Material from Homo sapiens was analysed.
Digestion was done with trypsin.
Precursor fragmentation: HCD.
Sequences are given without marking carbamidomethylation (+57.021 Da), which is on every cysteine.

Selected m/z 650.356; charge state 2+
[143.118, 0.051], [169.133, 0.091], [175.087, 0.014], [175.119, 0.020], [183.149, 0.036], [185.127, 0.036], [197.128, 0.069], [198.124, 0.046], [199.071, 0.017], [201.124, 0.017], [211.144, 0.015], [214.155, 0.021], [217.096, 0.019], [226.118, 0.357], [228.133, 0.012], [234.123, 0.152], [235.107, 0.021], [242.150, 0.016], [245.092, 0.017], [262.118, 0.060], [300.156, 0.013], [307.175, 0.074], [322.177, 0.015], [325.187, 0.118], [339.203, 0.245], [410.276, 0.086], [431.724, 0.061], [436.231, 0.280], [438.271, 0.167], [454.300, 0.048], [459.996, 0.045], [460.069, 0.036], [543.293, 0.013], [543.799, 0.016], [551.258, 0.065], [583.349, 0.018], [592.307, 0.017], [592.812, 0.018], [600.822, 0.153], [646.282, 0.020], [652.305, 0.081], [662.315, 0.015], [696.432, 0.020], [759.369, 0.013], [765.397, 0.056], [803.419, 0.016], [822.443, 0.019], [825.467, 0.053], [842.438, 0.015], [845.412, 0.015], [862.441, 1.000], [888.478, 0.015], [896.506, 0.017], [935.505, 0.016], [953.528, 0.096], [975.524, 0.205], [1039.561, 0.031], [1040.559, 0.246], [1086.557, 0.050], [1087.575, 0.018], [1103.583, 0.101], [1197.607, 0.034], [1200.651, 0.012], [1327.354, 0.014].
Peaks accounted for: a2 at 169.13 | y1 at 175.12 | internal LP-CO at 183.15 | b2 at 197.13 | internal PQ-CO at 198.12 | internal LP at 211.14 | internal QL-CO at 214.16 | internal PQ at 226.12 | internal FN-CO at 234.12 | internal QL at 242.15 | internal FN at 262.12 | b3-H2O at 307.18 | b3 at 325.19 | internal PQL at 339.20 | a4 at 410.28 | y7 2+ at 431.72 | y3 at 436.23 | b4 at 438.27 | y9-H2O 2+ at 543.29 | y9-H2O 2+ iso1 at 543.80 | y4 at 551.26 | y10-NH3 2+ at 592.31 | y10-NH3 2+ iso1 at 592.81 | y10 2+ at 600.82 | y5 at 652.31 | y7-NH3 at 845.41 | y7 at 862.44 | y8 at 975.52 | y9-NH3 at 1086.56 | y9 at 1103.58
Proposed sequence: VPQLPITN(deam)FNR
Reliability: very strong, 98%
Modified residues: deamidation on N8
Intensity explained: 77%